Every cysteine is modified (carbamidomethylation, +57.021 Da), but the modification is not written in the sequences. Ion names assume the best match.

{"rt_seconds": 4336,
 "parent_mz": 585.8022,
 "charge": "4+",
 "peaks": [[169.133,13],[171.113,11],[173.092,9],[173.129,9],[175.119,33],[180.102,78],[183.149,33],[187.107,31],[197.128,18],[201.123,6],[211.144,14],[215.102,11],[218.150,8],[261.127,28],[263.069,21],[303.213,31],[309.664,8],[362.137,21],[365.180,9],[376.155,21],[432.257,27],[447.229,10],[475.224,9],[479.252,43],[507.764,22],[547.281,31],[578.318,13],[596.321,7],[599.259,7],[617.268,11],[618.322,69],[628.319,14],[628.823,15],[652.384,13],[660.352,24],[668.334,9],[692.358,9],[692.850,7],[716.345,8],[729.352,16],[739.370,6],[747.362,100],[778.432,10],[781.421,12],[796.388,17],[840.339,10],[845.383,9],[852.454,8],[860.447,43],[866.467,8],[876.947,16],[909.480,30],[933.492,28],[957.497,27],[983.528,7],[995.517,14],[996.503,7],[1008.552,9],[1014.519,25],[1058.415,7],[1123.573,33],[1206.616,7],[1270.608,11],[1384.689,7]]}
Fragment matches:
175.119  y1
303.213  y2
432.257  y3
547.281  y4
618.322  y5
309.664  y5^2
747.362  y6
860.447  y7
957.497  y8
479.252  y8^2
1014.519  y9
507.764  y9^2
876.947  y16^2
933.492  y17^2
261.127  b2
376.155  b3
475.224  b4
628.319  b11^2
692.358  b13^2
729.352  y6-18
365.180  y6-18^2
996.503  y9-18
197.128  b2-64
447.229  a4
171.113  internal LG
183.149  internal PI-28
187.107  internal DV-28
211.144  internal PI
215.102  internal DV
263.069  internal M[Oxidation]D
362.137  internal M[Oxidation]DV
628.823  b11^2 M+1
Peptide call: IM[Oxidation]DVLGRPIDEAGPIEADEKR - 99%
Chemical formula: C99H166N28O35S
Monoisotopic mass: 2339.1791 Da
Mass error: +0.2 ppm
Intensity explained: 65%
Bond coverage: 14 of 20
Organism: Cupriavidus metallidurans
Stretches of unproven order: I1-M2, G6-E11
Probably co-isolated: HTGSSFVEMSIVSSTGK/3 at m/z 585.29, with y6 578.318, b6 617.268, y8 778.432, b8 845.383

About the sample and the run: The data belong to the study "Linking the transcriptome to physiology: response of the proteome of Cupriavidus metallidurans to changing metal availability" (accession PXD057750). Biological source: Cupriavidus metallidurans CH34. The protease used was trypsin. MS/MS on Orbitrap Exploris 480, fragmentation by HCD.